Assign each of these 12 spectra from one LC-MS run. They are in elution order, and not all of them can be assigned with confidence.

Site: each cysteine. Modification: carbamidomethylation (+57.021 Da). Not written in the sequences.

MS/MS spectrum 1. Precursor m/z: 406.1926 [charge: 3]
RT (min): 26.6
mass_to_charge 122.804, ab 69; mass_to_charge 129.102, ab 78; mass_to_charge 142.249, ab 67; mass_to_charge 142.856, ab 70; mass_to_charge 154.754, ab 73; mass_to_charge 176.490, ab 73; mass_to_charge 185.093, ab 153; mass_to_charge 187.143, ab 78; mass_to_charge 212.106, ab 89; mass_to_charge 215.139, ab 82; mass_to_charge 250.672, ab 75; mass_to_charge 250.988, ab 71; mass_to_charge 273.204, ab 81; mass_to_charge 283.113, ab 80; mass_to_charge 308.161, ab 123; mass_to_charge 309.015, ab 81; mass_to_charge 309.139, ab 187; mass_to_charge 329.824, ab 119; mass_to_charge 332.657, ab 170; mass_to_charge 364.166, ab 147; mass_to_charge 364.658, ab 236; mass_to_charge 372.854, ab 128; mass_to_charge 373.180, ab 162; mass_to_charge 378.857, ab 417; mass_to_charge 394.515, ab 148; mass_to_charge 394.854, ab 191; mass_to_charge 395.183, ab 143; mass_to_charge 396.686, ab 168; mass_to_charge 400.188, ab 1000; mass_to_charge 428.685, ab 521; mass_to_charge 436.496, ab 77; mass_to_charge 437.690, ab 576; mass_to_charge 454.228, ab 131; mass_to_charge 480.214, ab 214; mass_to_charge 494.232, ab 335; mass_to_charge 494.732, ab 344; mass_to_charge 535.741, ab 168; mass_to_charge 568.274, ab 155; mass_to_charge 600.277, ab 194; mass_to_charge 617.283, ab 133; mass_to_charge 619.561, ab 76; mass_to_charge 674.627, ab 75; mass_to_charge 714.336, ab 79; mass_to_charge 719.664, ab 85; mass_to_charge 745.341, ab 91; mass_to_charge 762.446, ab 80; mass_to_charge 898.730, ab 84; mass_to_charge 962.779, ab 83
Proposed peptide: no confident match

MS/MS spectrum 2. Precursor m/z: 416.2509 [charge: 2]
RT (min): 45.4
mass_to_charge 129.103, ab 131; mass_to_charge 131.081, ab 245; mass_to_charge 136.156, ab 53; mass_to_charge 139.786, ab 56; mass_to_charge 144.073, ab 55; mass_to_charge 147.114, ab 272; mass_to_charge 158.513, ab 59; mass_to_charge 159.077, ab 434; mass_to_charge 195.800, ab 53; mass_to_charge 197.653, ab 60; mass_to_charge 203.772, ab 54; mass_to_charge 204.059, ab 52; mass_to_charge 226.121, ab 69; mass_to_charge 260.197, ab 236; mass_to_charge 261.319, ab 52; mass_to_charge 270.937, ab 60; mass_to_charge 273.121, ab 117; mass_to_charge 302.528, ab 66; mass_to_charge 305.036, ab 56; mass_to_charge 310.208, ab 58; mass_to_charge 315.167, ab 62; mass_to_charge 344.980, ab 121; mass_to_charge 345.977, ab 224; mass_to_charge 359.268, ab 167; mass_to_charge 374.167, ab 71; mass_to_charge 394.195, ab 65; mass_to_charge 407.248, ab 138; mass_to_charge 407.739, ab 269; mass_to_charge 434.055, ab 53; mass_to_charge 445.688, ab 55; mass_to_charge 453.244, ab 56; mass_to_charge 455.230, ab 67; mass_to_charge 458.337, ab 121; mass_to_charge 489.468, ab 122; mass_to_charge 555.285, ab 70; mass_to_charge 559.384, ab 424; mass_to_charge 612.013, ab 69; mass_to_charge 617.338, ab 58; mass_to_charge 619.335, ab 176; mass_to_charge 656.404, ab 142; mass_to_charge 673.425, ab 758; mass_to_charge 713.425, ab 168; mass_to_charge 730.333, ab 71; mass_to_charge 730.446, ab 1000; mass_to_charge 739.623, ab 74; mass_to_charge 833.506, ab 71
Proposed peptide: no peptide assigned

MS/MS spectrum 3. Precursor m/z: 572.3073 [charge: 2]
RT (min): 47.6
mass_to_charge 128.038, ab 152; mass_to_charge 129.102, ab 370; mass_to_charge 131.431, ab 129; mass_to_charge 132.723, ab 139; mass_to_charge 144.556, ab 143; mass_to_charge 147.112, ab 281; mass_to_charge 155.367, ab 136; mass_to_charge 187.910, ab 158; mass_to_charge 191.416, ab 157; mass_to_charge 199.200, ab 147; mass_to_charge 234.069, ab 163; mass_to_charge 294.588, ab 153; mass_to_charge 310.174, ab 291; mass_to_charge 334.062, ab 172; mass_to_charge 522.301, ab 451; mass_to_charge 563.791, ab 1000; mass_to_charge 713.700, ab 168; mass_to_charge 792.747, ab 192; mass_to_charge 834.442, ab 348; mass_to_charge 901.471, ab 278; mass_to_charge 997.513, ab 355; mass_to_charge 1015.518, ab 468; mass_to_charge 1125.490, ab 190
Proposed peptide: KNK(+100.02)VTYYK 0.70; alternatively none of these 0.30
Annotation:
147.112: y1
310.174: y2
901.471: y6
1015.518: y7
834.442: b6
997.513: b7
129.102: y1-18
563.791: parent-17(2+)

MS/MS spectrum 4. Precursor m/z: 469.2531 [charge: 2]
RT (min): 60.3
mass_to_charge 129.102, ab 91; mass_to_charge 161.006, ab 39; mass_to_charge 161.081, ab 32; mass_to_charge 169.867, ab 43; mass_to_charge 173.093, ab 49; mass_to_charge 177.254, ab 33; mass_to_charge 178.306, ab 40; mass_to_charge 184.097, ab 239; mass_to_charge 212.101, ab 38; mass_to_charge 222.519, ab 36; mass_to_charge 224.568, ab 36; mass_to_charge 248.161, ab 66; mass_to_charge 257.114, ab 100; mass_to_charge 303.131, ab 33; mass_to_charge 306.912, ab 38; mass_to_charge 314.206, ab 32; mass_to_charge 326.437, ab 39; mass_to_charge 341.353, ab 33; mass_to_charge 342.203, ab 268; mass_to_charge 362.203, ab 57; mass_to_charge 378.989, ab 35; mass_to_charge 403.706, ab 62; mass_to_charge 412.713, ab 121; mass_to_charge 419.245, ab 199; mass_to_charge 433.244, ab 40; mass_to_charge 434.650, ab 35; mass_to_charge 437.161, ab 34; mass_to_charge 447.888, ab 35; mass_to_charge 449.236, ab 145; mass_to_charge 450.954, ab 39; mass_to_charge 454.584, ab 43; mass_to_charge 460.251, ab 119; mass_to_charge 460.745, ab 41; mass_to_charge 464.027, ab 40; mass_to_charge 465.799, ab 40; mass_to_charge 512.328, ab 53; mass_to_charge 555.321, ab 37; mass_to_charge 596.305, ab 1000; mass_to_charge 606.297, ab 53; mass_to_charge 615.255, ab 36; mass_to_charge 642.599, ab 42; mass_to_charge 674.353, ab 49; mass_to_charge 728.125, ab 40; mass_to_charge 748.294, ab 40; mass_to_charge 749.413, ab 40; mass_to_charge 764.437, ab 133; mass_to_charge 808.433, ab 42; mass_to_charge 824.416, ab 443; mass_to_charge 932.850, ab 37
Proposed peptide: LK(+100.02)FSNTK 0.90
Modifications: succinylation on K2
Explained intensity: 56%
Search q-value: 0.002
Annotation:
248.161: y2
362.203: y3
449.236: y4
596.305: y5
824.416: y6
412.713: y6(2+)
342.203: b2
129.102: y1-18
403.706: y6-18(2+)
314.206: a2
460.251: parent-18(2+)
460.745: parent-17(2+)
303.131: int SNT

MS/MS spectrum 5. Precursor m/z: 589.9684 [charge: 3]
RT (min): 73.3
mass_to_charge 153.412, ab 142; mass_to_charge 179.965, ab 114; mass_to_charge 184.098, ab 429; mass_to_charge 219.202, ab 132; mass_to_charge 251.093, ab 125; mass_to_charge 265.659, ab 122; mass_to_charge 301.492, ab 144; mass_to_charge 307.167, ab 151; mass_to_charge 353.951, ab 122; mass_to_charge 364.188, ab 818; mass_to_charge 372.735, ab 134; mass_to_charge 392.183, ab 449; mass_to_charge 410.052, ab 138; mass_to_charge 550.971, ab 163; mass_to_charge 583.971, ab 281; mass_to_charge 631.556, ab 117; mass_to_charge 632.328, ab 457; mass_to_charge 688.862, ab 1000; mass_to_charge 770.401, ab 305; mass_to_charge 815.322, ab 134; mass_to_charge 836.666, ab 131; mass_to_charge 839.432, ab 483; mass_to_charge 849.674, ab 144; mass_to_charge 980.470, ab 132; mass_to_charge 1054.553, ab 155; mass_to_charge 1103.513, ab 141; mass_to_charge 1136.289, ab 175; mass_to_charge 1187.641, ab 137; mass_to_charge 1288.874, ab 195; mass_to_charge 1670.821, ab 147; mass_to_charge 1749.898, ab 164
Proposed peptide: K(+100.02)YISTVHPEIDHTK 0.90
Modifications: succinylation on K1
Explained intensity: 53%
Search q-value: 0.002
Annotation:
307.167: y5(2+)
839.432: y7
632.328: y11(2+)
688.862: y12(2+)
770.401: y13(2+)
392.183: b2
364.188: a2
583.971: parent-18(3+)

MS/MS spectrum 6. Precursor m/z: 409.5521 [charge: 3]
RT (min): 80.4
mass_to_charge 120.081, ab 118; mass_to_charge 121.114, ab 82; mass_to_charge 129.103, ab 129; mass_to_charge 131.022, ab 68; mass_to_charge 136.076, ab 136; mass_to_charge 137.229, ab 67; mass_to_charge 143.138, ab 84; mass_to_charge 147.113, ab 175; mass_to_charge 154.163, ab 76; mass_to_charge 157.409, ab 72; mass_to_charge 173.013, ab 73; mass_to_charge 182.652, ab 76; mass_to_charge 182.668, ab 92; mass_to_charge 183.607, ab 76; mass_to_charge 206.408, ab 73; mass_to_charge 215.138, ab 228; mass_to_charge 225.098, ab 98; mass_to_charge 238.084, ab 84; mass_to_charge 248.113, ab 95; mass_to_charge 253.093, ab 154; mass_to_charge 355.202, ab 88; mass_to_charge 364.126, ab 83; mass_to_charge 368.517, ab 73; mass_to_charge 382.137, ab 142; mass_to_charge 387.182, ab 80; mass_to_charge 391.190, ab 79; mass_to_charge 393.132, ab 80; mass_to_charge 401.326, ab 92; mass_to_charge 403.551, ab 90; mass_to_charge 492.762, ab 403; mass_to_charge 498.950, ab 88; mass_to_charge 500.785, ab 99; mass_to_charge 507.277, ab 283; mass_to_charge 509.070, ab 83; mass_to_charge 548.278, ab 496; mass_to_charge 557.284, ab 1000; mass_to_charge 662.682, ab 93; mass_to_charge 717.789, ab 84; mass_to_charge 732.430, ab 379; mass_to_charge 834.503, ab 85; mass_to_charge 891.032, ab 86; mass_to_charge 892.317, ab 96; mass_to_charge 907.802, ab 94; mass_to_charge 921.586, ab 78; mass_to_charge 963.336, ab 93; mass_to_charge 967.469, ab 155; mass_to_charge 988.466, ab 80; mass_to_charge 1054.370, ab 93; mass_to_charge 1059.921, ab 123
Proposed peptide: LEDHPK(+100.02)FLK 0.80; alternatively none of these 0.20
Annotation:
147.113: y1
732.430: y5
492.762: y7(2+)
557.284: y8(2+)
248.113: b4(2+)
129.103: y1-18
548.278: y8-18(2+)
215.138: a2
403.551: parent-18(3+)
225.098: int DH-28
253.093: int DH
364.126: int EDH-18
382.137: int EDH
120.081: immonium F

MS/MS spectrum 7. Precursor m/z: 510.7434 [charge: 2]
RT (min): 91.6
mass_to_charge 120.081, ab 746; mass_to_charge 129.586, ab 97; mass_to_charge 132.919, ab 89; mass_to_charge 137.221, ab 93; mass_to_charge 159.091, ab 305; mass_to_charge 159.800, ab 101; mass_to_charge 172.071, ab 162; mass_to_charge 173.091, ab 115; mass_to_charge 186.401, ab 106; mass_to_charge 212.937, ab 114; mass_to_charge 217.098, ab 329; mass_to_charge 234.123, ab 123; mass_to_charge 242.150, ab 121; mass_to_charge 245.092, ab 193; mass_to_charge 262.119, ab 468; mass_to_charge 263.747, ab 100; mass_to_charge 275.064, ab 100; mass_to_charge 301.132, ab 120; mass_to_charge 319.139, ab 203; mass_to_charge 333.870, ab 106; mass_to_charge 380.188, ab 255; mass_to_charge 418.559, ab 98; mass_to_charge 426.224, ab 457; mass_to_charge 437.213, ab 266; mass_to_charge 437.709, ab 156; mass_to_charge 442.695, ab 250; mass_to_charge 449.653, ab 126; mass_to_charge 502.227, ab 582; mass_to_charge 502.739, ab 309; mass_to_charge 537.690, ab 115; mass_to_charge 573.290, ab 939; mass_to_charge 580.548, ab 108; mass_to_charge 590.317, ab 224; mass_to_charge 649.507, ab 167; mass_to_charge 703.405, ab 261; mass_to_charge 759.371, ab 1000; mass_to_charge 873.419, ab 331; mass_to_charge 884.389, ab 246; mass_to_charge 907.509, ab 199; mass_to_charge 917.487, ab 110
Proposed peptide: FNWFNHR 0.70; alternatively none of these 0.30
Annotation:
426.224: y3
573.290: y4
759.371: y5
380.188: y5(2+)
873.419: y6
437.213: y6(2+)
262.119: b2
245.092: b2-17
234.123: a2
502.227: parent-17(2+)
301.132: int NW
120.081: immonium F
159.091: immonium W

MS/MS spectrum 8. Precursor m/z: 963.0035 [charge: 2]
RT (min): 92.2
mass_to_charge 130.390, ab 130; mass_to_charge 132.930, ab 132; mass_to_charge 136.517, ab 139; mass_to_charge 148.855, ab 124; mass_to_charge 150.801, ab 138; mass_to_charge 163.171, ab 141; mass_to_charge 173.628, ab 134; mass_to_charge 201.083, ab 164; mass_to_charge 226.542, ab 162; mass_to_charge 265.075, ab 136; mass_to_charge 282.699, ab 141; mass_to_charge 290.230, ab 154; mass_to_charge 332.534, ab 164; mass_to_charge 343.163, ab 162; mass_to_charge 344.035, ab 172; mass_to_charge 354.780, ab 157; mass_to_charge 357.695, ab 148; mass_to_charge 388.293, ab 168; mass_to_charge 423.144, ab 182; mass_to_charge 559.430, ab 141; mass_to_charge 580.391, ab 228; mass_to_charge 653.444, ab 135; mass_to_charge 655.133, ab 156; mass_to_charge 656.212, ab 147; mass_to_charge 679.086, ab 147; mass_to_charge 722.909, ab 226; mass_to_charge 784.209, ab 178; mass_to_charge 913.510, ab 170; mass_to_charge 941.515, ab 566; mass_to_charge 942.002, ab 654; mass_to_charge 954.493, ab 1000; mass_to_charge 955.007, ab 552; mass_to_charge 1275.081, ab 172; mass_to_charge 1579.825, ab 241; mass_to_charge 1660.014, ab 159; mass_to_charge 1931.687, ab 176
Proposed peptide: no confident match

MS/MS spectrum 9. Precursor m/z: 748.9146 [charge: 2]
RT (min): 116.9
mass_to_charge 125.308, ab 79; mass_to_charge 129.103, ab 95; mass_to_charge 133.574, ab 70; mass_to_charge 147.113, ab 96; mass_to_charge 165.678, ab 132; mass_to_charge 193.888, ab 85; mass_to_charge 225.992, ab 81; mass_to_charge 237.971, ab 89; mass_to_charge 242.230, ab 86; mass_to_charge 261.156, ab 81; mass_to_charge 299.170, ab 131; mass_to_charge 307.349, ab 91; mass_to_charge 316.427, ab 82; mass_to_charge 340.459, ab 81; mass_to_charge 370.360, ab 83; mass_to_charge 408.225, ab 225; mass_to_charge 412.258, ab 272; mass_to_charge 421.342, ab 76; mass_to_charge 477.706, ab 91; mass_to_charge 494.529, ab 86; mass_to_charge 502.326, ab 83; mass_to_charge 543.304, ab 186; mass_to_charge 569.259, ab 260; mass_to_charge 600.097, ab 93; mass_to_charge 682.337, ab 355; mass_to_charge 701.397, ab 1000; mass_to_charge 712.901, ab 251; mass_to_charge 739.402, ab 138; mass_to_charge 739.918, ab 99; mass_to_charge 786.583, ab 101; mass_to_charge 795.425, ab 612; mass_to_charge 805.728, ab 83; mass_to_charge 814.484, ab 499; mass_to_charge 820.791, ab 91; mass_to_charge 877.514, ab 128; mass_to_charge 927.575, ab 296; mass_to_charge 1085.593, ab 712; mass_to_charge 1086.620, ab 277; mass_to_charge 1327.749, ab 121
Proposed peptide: no confident match

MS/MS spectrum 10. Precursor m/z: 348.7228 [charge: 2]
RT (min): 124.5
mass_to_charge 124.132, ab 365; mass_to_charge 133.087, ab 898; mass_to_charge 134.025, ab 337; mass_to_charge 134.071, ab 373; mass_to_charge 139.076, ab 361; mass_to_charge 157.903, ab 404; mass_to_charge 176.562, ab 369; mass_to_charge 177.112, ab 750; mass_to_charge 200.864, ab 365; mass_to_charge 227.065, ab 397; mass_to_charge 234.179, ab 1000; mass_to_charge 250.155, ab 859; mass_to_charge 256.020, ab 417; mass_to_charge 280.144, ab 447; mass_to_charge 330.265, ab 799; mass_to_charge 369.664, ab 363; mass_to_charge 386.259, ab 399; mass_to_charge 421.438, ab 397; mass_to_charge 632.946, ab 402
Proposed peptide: not identified

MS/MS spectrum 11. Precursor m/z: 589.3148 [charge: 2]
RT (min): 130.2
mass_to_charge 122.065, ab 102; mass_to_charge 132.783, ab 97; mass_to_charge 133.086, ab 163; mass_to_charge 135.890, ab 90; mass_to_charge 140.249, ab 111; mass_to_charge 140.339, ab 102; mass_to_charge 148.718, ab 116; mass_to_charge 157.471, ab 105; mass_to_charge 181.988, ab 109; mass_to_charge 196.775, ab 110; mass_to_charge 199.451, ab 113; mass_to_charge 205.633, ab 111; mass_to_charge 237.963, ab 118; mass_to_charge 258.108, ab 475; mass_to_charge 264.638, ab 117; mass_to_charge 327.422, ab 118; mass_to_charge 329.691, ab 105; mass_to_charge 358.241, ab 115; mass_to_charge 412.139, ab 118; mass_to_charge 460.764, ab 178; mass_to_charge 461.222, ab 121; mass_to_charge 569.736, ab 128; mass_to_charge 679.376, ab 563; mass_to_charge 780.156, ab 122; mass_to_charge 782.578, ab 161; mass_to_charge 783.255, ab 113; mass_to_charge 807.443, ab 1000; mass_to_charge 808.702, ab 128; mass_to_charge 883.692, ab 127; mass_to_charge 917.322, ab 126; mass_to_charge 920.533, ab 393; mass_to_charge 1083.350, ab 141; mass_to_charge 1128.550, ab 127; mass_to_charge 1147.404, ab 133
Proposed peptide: none found

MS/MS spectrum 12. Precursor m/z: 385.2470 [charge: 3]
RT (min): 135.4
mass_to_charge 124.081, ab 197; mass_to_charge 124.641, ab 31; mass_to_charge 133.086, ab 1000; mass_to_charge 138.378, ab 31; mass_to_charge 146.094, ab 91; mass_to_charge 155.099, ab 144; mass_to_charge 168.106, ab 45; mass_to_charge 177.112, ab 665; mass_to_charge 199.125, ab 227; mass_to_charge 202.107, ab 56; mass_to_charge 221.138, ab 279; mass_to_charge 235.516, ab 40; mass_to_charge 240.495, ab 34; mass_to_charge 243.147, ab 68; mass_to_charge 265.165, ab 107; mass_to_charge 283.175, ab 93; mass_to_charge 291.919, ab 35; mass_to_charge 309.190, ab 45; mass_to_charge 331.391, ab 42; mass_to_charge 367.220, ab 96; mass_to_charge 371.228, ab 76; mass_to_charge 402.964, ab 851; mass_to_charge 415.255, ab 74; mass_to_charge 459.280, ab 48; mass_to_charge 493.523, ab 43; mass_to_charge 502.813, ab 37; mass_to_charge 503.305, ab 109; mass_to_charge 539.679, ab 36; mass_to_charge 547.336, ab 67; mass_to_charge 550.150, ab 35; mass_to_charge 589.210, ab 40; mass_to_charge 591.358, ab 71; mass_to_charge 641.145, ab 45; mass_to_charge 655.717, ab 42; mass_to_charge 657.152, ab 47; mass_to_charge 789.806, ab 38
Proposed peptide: none found

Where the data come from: The sample was obtained from Saccharomyces cerevisiae. The sample: material: mitochondria (mitoplasts); genotype: wild type; extract: anti-succinyllysine enrichment. The protease used was trypsin. Note that the data were acquired on LTQ Orbitrap Elite with HCD fragmentation.